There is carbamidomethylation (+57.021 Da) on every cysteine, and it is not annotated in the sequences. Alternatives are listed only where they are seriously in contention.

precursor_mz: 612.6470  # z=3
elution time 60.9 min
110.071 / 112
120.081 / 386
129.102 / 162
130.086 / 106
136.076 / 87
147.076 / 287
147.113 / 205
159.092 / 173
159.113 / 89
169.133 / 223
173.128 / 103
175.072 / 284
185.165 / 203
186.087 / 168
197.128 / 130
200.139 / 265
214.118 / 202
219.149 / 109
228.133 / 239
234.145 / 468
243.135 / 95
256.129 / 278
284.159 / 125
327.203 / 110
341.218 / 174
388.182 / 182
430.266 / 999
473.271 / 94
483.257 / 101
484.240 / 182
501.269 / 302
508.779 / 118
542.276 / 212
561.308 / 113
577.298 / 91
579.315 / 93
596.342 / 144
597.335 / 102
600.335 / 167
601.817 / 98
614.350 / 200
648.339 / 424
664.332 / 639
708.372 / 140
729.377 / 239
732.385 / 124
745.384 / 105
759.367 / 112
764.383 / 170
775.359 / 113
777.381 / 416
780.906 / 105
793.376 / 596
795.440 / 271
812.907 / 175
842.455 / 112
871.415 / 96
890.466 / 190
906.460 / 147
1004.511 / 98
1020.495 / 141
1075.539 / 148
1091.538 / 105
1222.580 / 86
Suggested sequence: SSVNLLMANLESM[Oxidation]PVSK (highly likely, 85%); or SSVNLLM[Oxidation]ANLESMPVSK (less likely, 10%)
The doubt is over which residue is modified.
Theoretical neutral mass: 1834.9169 Da
Cleavages seen: 13 of 16
Annotated peaks under the best match:
110.071 / 112 <?>
120.081 / 386 <?>
129.102 / 162 <y1-H2O>
130.086 / 106 <y1-NH3>
136.076 / 87 <?>
147.076 / 287 <a2>
147.113 / 205 <y1>
159.092 / 173 <?>
159.113 / 89 <?>
169.133 / 223 <int. PV-CO>
173.128 / 103 <?>
175.072 / 284 <b2>
185.165 / 203 <?>
186.087 / 168 <int. AN>
197.128 / 130 <int. PV>
200.139 / 265 <int. NL-CO>
214.118 / 202 <int. VN>
219.149 / 109 <?>
228.133 / 239 <int. NL>
234.145 / 468 <y2>
243.135 / 95 <int. LE>
256.129 / 278 <b3-H2O>
284.159 / 125 <int. PVS>
327.203 / 110 <int. VNL>
341.218 / 174 <int. NLL>
388.182 / 182 <b4>
430.266 / 999 <y4>
473.271 / 94 <a5>
483.257 / 101 <b5-H2O>
484.240 / 182 <b5-NH3>
501.269 / 302 <b5>
508.779 / 118 <?>
542.276 / 212 <?>
561.308 / 113 <?>
577.298 / 91 <y5>
579.315 / 93 <?>
596.342 / 144 <b6-H2O>
597.335 / 102 <?>
600.335 / 167 <y6-CH4SO>
601.817 / 98 <?>
614.350 / 200 <b6>
648.339 / 424 <?>
664.332 / 639 <y6>
708.372 / 140 <?>
729.377 / 239 <y7-CH4SO>
732.385 / 124 <?>
745.384 / 105 <b7>
759.367 / 112 <?>
764.383 / 170 <?>
775.359 / 113 <y7-H2O>
777.381 / 416 <?>
780.906 / 105 <?>
793.376 / 596 <y7>
795.440 / 271 <?>
812.907 / 175 <?>
842.455 / 112 <?>
871.415 / 96 <?>
890.466 / 190 <?>
906.460 / 147 <y8>
1004.511 / 98 <?>
1020.495 / 141 <y9>
1075.539 / 148 <?>
1091.538 / 105 <y10>
1222.580 / 86 <y11>

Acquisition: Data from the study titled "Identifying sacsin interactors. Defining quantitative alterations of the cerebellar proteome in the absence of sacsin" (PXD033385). The study covers Homo sapiens and Mus musculus. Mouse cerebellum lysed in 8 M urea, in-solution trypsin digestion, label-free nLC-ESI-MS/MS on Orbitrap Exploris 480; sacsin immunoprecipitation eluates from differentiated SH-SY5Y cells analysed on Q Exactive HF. Experimental condition: strain: C57BL/6; material: cerebellum; genotype: Sacs knockout; extract: whole tissue lysate (8 M urea); method: Orbitrap Exploris 480. The digest was prepared with trypsin. Frag. method: HCD.